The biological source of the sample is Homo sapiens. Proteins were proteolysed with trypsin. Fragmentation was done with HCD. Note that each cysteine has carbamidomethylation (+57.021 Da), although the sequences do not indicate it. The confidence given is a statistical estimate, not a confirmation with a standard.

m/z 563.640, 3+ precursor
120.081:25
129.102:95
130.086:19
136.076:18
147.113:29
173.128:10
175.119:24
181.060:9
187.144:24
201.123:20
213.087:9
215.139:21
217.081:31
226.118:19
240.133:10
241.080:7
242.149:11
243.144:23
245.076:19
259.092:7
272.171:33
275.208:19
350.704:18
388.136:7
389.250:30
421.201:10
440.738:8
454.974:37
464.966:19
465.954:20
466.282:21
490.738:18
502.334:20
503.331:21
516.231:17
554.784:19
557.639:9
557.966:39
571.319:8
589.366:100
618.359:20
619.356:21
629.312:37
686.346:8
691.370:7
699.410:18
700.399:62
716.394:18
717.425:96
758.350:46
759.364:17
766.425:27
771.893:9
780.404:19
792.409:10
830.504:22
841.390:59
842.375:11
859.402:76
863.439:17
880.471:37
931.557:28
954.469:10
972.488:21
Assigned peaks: 589.366: y5+, 717.425: y6+, 129.102: y1-H2O+, 859.402: b7+, 700.399: y6-NH3+, 841.390: b7-H2O+, 758.350: b6+, 557.966: parent-NH3+++, 629.312: b5+, 389.250: y3+, 147.113: y1+, 931.557: y8+, 187.144: int TL-CO, 243.144: int NK, 830.504: y7+, 466.282: y8++, 972.488: b8+, 215.139: int TL, 502.334: y4+, 201.123: int SI, 130.086: y1-NH3+, 275.208: y2+, 716.394: y12++, 350.704: y6-NH3++, 699.410: y6-H2O+, 516.231: b4+, 242.149: int LQ, 842.375: b7-NH3+, 173.128: int SI-CO, 421.201: b7-H2O++, 240.133: b2-H2O+, 954.469: b8-H2O+, 557.639: parent-H2O+++, 259.092: int Q(+0.98)E, 388.136: int Q(+0.98)EE, 241.080: int Q(+0.98)E-H2O
Peptide call: KQ(+0.98)EELETLQSINKK (near certain, 99%)
Modifications: deamidation on Q2
Molecular formula: C72H125N19O27
Share of listed intensity explained: 67%
Cleavages seen: 11 of 13
Order taken from the database: K1-Q2